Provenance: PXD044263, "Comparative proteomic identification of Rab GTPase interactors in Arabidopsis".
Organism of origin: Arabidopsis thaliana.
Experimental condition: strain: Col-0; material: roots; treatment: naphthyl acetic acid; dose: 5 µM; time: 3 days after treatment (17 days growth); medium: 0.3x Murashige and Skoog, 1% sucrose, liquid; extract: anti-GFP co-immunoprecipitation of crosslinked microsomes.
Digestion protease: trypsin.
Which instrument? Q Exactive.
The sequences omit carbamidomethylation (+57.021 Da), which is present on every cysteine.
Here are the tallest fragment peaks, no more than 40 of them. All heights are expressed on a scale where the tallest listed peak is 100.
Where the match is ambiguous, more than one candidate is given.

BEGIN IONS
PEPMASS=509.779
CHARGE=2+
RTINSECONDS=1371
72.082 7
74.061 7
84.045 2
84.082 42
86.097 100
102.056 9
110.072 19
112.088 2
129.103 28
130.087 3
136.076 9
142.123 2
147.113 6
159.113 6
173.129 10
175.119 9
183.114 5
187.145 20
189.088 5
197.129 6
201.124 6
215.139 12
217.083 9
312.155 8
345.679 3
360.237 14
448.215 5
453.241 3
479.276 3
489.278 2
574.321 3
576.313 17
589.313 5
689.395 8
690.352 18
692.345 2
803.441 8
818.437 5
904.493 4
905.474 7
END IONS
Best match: LSEISEGRK (prob. 99%)
PTMs: none | Backbone bonds with an ion: 7 of 8 | Order not shown by the fragments: G7-R8
What each peak is: {"84.045": "immonium E-H2O", "84.082": "immonium K-NH3", "86.097": "immonium L/I", "102.056": "immonium E", "112.088": "immonium R-NH3", "129.103": "y1-H2O", "130.087": "y1-NH3", "147.113": "y1", "173.129": "a2", "183.114": "b2-H2O", "189.088": "internal-SE-CO", "201.124": "b2", "217.083": "internal-SE", "312.155": "b3-H2O", "360.237": "y3", "453.241": "y8²⁺", "489.278": "y4", "576.313": "y5", "689.395": "y6", "818.437": "y7", "905.474": "y8"}